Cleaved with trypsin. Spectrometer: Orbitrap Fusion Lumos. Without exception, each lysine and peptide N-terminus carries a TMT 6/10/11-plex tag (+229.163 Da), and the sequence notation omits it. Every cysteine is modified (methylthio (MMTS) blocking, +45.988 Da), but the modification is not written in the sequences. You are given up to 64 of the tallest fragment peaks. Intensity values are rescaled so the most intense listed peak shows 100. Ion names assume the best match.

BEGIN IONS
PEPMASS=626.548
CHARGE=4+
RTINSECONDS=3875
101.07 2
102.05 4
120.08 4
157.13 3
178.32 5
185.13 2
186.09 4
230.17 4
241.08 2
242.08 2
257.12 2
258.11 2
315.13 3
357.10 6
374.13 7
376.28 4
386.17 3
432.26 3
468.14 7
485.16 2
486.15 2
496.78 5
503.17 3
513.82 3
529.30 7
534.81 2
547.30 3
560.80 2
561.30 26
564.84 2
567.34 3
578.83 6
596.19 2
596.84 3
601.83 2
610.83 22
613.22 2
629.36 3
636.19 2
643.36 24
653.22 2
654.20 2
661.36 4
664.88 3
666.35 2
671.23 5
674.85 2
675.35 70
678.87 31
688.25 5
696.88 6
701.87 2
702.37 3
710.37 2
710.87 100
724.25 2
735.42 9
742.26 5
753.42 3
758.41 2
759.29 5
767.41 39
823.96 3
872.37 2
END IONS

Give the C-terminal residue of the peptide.
Glycine [G].

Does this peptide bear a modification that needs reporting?
Affirmative: oxidation on M1 and phosphorylation on S16.

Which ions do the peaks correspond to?
432.26 b3 2+ +M[+15.9949]KE | 496.78 b4 2+ +E | 561.30 b5 2+ +E | 610.83 b6 2+ +V | 675.35 b7 2+ +E | 710.87 b8 2+ +A | 767.41 b9 2+ +L | 823.96 b10 2+ +L | 374.13 y4-H3PO4 | 503.17 y5-H3PO4 | 688.25 y7-H3PO4 | 759.29 y8-H3PO4 | 872.37 y9-H3PO4 | 601.83 b6-H2O 2+ | 666.35 b7-H2O 2+ | 701.87 b8-H2O 2+ | 758.41 b9-H2O 2+ | 157.13 int. AL-CO | 185.13 int. AL | 186.09 int. GQ | 257.12 int. AGQ | 258.11 int. QE | 315.13 int. GQE | 386.17 int. AGQE | 101.07 immonium Q | 102.05 immonium E | 230.17 intact tag | 702.37 b8-H2O 2+ iso1

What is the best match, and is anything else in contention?
#1 M[+15.9949]KEEEVEALLAGQEDS[+79.9663]NG [0.99]

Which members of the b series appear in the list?
b3, b4, b5, b6, b7, b8, b9 and b10.

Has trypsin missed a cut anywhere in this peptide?
1: after K2.